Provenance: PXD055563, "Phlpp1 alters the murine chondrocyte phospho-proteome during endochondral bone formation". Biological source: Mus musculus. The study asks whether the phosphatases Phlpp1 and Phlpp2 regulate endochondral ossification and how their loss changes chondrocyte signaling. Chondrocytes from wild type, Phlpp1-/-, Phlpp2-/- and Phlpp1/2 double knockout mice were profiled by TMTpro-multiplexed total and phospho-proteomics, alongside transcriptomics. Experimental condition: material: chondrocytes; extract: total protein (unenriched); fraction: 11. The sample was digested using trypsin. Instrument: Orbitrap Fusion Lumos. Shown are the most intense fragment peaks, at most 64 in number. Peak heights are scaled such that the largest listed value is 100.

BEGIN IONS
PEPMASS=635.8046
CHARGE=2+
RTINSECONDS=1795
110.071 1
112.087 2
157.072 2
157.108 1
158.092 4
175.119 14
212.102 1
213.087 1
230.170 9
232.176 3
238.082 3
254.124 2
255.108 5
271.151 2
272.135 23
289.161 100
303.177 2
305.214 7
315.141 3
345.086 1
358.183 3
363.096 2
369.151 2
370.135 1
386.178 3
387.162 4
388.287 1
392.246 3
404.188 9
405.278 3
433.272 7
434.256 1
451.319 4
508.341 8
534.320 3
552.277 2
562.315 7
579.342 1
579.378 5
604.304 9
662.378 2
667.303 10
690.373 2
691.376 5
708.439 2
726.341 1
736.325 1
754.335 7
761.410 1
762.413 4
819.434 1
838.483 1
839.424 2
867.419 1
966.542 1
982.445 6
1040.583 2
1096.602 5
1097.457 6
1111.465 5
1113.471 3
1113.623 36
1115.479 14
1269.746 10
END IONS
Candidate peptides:
1. [TMTpro]-SC[Carbamidomethyl]DSLN[Deamidated]NR (99%)
Modified residues: a TMTpro tag on the N-terminus, carbamidomethylation on C2 and deamidation on N6
Calculated mass: 1269.5944 Da
Protein match: Thrombospondin-1 (Thbs1, P35441)
Organism: Mus musculus
Precursor neutral mass: 1269.595 Da
Peak annotations: imm. R-NH3 = 112.087, y1-H2O = 157.108, y1-NH3 = 158.092, y1 = 175.119, y2-H2O = 271.151, y2-NH3 = 272.135, y2 = 289.161, tag ion = 305.214, int(C[Carbamidomethyl]DS-H2O) = 345.086, int(C[Carbamidomethyl]DS) = 363.096, y3-H2O = 386.178, y3-NH3 = 387.162, b1 = 392.246, y3 = 404.188, b2 = 552.277, y5 = 604.304, b3 = 667.303, a4 = 726.341, b4-H2O = 736.325, b4 = 754.335, a5 = 839.424, b5 = 867.419, b6 = 982.445